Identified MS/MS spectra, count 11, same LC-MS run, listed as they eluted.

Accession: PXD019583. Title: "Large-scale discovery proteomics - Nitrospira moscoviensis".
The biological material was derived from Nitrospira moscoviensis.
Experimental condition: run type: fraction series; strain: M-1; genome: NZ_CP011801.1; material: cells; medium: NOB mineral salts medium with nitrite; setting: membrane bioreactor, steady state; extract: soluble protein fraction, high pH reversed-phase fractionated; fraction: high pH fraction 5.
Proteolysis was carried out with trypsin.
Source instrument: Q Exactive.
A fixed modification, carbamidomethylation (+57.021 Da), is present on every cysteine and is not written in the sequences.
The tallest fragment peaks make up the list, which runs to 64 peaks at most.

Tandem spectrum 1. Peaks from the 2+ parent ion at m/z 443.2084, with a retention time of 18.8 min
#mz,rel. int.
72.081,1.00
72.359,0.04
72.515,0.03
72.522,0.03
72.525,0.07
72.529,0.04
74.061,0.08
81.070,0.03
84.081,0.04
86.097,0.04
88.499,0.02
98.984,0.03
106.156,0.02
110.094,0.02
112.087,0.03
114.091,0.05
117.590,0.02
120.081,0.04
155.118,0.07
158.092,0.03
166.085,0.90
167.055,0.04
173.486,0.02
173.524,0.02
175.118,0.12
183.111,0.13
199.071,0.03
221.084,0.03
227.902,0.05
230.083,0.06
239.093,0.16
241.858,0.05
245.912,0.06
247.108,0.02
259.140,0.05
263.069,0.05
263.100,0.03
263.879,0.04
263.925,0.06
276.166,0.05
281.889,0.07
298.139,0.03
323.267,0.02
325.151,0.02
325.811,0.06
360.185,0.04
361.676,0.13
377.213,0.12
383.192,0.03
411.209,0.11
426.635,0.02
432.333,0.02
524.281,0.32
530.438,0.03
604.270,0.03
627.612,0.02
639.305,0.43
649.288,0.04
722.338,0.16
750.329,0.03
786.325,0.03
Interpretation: VM[Oxidation]DFTTR
Assignment confidence: firm
PTMs: oxidation on M2
Cleavages seen: 5 of 6
Neutral mass: 884.402 Da
Fragment assignments: y1 = 175.118, y2 = 276.166, y3 = 377.213, y4 = 524.281, y5 = 639.305, b2 = 247.108, y1-NH3 = 158.092, y2-NH3 = 259.140, y3-NH3 = 360.185, y6-CH4SO = 722.338, b2-CH4SO = 183.111, b3-CH4SO = 298.139, p-CH4SO(2+) = 411.209, int M[Oxidation]D = 263.069, int DF = 263.100, imm(V) = 72.081, imm(T) = 74.061, imm(R-NH3) = 112.087, imm(F) = 120.081

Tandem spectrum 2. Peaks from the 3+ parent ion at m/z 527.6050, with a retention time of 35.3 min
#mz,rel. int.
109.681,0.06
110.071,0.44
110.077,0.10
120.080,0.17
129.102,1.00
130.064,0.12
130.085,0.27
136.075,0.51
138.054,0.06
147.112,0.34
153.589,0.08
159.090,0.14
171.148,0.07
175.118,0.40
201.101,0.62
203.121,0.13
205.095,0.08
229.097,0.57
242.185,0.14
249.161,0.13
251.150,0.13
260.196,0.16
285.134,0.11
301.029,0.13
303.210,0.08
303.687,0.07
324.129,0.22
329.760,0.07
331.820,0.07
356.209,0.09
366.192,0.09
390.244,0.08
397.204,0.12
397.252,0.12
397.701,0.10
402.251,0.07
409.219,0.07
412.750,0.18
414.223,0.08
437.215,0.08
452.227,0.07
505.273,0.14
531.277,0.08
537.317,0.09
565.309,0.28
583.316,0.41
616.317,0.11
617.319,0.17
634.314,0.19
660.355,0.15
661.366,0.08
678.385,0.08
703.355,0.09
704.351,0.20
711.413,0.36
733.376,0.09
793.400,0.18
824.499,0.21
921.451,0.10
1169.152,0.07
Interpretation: YIHFVSTVEDSKR
Assignment confidence: firm
PTMs: none
Cleavages seen: 7 of 12
Neutral mass: 1579.793 Da
Fragment assignments: y1 = 175.118, y2 = 303.210, y3 = 390.244, y4 = 505.273, y5 = 634.314, y6 = 733.376, y8 = 921.451, b5 = 660.355, y5-H2O = 616.317, y8-H2O(2+) = 452.227, a2 = 249.161, imm(H) = 110.071, imm(F) = 120.080, imm(Y) = 136.075

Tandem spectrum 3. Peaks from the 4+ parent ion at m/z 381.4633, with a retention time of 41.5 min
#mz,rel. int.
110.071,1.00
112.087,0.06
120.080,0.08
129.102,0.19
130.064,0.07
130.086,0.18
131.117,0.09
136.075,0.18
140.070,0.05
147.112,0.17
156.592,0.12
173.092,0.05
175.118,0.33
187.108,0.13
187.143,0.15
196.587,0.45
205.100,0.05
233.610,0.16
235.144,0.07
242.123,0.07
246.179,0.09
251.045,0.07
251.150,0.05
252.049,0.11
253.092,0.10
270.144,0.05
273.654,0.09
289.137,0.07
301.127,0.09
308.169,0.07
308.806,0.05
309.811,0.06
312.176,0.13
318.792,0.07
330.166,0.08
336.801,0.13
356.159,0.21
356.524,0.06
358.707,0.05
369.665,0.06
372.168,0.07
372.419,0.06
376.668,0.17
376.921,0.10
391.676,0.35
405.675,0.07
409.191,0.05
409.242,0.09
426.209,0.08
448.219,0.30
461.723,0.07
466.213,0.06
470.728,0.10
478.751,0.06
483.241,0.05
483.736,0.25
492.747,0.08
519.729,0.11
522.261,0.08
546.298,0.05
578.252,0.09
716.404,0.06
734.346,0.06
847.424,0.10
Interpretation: LQTLHDVGLHYVK
Assignment confidence: firm
PTMs: none
Cleavages seen: 6 of 12
Neutral mass: 1521.824 Da
Fragment assignments: y1 = 147.112, y2 = 246.179, y3 = 409.242, y4 = 546.298, y4(2+) = 273.654, y6 = 716.404, y6(2+) = 358.707, y9(3+) = 356.524, y1-H2O = 129.102, y1-NH3 = 130.086, b8-NH3 = 847.424, int GLH = 308.169, imm(H) = 110.071, imm(Y) = 136.075

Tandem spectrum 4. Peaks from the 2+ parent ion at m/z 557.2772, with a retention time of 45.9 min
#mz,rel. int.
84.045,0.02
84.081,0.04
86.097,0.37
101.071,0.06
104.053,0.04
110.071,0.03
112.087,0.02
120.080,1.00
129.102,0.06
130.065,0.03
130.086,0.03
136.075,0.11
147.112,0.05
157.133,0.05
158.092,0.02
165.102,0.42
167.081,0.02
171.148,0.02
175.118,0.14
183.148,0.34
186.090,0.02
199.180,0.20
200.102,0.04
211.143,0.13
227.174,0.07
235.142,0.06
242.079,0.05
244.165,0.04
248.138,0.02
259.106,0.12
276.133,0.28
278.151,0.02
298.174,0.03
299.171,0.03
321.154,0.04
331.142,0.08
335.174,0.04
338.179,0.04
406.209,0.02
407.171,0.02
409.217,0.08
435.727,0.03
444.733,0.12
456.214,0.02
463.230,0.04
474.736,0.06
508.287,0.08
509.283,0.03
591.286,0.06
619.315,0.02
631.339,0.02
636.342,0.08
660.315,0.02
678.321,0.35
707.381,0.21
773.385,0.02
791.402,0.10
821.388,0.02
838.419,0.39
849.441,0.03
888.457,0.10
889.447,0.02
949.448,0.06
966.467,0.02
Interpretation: FQMAQVAYR
Assignment confidence: firm
PTMs: none
Cleavages seen: 8 of 8
Neutral mass: 1112.540 Da
Fragment assignments: y1 = 175.118, y2 = 338.179, y3 = 409.217, y4 = 508.287, y5 = 636.342, y6 = 707.381, y7 = 838.419, y8 = 966.467, b2 = 276.133, b3 = 407.171, y1-NH3 = 158.092, y2-NH3 = 321.154, y5-NH3 = 619.315, y7-NH3 = 821.388, y8-NH3 = 949.448, b2-NH3 = 259.106, a2 = 248.138, int AQ = 200.102, int AQV = 299.171, int QMA = 331.142, imm(Q-NH3) = 84.045, imm(Q) = 101.071, imm(M) = 104.053, imm(R-NH3) = 112.087, imm(F) = 120.080, imm(Y) = 136.075
Probable co-eluting peptide: LLPLSGAGAGMK (2+), giving y1 = 147.112, b2 = 227.174, y2 = 278.151, y3 = 335.174, y4 = 406.209, y5 = 463.230, y7 = 591.286, y8 = 678.321, y9 = 791.402, y10 = 888.457

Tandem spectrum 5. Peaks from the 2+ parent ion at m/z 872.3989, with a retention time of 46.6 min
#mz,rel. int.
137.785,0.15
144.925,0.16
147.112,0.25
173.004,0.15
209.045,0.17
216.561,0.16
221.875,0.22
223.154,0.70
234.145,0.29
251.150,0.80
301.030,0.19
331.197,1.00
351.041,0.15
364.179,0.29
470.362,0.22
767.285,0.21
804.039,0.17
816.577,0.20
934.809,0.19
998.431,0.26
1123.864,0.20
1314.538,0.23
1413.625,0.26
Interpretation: HLMGGDCLNVGCVPSK
Assignment confidence: good
PTMs: only the fixed ones
Cleavages seen: 5 of 15
Neutral mass: 1742.783 Da
Fragment assignments: y1 = 147.112, y2 = 234.145, y3 = 331.197, b2 = 251.150, b12 = 1314.538, b3-H2O = 364.179, a2 = 223.154

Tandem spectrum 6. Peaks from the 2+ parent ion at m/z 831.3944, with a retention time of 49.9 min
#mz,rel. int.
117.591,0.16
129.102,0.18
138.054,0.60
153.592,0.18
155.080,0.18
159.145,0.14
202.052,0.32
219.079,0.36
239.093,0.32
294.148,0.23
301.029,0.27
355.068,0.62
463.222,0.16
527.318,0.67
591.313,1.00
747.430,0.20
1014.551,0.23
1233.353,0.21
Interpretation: AM[Oxidation]EGDQGPLGVPSIM[Oxidation]K
Assignment confidence: good
PTMs: oxidation on M2 and oxidation on M15
Cleavages seen: 4 of 15
Neutral mass: 1660.774 Da
Fragment assignments: y2 = 294.148, y5 = 591.313, y10 = 1014.551, b2 = 219.079, y1-H2O = 129.102, y5-CH4SO = 527.318, b2-CH4SO = 155.080

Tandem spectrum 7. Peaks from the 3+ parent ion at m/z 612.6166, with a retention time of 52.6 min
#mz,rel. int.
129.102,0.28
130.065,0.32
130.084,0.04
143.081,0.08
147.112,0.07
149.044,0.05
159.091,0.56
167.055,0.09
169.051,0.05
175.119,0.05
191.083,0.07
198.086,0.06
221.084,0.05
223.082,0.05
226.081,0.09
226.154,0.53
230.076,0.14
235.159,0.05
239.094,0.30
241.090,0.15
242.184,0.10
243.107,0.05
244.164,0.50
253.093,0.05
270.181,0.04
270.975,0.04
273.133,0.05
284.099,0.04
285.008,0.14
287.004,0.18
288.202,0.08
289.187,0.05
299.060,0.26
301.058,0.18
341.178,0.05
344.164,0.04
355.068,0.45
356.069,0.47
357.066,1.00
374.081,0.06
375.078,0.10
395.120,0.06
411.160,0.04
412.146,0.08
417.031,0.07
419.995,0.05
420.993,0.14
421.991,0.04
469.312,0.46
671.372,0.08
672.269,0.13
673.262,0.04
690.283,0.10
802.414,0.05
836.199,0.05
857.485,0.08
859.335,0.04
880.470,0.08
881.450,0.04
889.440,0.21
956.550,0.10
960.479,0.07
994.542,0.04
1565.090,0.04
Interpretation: QNEGFNWASMSDPKPK
Assignment confidence: firm
PTMs: none
Cleavages seen: 9 of 15
Neutral mass: 1834.828 Da
Fragment assignments: y1 = 147.112, y2 = 244.164, y4 = 469.312, y4(2+) = 235.159, y6 = 671.372, y7 = 802.414, y8 = 889.440, y9 = 960.479, b2 = 243.107, b6 = 690.283, y1-H2O = 129.102, y1-NH3 = 130.084, y2-H2O = 226.154, b2-NH3 = 226.081, b4-H2O = 411.160, b4-NH3 = 412.146, b6-H2O = 672.269, b6-NH3 = 673.262, b7-NH3 = 859.335, int DPK = 341.178, imm(W) = 159.091

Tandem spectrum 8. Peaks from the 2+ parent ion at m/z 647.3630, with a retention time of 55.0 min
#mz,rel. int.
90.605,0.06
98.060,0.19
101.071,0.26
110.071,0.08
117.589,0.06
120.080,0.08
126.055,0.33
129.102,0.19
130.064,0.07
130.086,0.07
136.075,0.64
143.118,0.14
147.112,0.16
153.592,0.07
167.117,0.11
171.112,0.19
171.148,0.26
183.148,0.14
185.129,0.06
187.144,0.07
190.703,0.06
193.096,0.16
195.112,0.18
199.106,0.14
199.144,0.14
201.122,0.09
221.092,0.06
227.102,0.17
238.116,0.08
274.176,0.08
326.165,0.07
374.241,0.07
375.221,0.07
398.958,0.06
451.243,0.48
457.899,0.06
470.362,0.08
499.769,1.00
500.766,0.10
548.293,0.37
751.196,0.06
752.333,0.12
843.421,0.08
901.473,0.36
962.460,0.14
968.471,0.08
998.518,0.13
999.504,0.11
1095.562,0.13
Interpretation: VVPPPEMVANLK
Assignment confidence: good
PTMs: none
Cleavages seen: 5 of 11
Neutral mass: 1292.711 Da
Fragment assignments: y1 = 147.112, y3 = 374.241, y8 = 901.473, y8(2+) = 451.243, y9 = 998.518, y9(2+) = 499.769, y10(2+) = 548.293, b2 = 199.144, y1-H2O = 129.102, y1-NH3 = 130.086, a2 = 171.148

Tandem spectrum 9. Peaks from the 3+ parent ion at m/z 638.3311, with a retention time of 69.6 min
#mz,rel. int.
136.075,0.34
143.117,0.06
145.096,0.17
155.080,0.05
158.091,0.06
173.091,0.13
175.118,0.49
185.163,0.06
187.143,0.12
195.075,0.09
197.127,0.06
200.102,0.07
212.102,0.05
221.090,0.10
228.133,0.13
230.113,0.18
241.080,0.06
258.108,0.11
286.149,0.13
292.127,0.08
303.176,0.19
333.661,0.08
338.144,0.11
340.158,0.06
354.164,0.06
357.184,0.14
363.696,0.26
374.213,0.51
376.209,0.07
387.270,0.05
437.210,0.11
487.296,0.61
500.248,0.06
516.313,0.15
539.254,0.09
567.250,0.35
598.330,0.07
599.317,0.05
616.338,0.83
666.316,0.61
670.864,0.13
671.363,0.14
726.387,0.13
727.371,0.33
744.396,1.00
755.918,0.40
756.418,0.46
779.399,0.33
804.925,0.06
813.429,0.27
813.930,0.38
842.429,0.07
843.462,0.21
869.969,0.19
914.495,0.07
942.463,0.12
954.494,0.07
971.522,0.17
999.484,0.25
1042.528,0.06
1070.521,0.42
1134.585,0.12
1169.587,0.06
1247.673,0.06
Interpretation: TQAEHVIYGAVQEIAQR
Assignment confidence: firm
PTMs: none
Cleavages seen: 13 of 16
Neutral mass: 1911.971 Da
Fragment assignments: y1 = 175.118, y2 = 303.176, y3 = 374.213, y4 = 487.296, y5 = 616.338, y6 = 744.396, y7 = 843.462, y8 = 914.495, y9 = 971.522, y10 = 1134.585, y11 = 1247.673, b2 = 230.113, b5 = 567.250, b6 = 666.316, b6(2+) = 333.661, b7 = 779.399, b8 = 942.463, b9 = 999.484, b9(2+) = 500.248, b10 = 1070.521, b11 = 1169.587, y1-NH3 = 158.091, y2-NH3 = 286.149, y3-NH3 = 357.184, y5-H2O = 598.330, y5-NH3 = 599.317, y6-H2O = 726.387, y6-NH3 = 727.371, y6-H2O(2+) = 363.696, y9-NH3 = 954.494, b2-H2O = 212.102, a5 = 539.254, a10 = 1042.528, int QA = 200.102, int YG = 221.090, int VQ = 228.133, int QE = 258.108, int YGA = 292.127, int AEH = 338.144, int AEHV = 437.210, imm(Y) = 136.075

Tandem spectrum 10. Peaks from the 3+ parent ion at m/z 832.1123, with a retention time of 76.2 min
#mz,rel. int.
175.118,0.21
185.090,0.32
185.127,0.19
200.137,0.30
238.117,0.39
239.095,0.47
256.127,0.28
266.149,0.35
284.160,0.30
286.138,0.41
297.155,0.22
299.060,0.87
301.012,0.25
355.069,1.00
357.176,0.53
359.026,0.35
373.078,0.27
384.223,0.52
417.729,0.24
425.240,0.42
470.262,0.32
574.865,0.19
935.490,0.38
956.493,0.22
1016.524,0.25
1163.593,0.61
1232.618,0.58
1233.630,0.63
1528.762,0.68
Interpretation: GLDALLPSAKPAQPAEGAEVQYLR
Assignment confidence: good
PTMs: none
Cleavages seen: 8 of 23
Neutral mass: 2493.315 Da
Fragment assignments: y1 = 175.118, y8 = 935.490, y11 = 1232.618, y14 = 1528.762, y18(2+) = 956.493, b3 = 286.138, b4 = 357.176, b5 = 470.262, int PSA-H2O = 238.117, int PSA = 256.127, int PAQ = 297.155, int PSAK = 384.223, y11 13C = 1233.630

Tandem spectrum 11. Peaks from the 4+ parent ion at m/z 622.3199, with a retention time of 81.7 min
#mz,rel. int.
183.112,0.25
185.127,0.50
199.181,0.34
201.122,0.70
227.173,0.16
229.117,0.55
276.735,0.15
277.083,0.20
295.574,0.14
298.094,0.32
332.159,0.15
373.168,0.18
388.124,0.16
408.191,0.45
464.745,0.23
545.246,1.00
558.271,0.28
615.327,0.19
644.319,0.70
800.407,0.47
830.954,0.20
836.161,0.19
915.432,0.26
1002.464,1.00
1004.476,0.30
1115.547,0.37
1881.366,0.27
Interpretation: LDLKAEQEM[Oxidation]LALLSDGVVHCTK
Assignment confidence: good
PTMs: oxidation on M9
Cleavages seen: 8 of 21
Neutral mass: 2485.250 Da
Fragment assignments: y3 = 408.191, y4 = 545.246, y5 = 644.319, y7 = 800.407, y8 = 915.432, y9 = 1002.464, y10 = 1115.547, y10(2+) = 558.271, b2 = 229.117, a2 = 201.122, int LA = 185.127, int LL-CO = 199.181, int LL = 227.173, int EM[Oxidation] = 277.083, int HC = 298.094, int LSDG = 373.168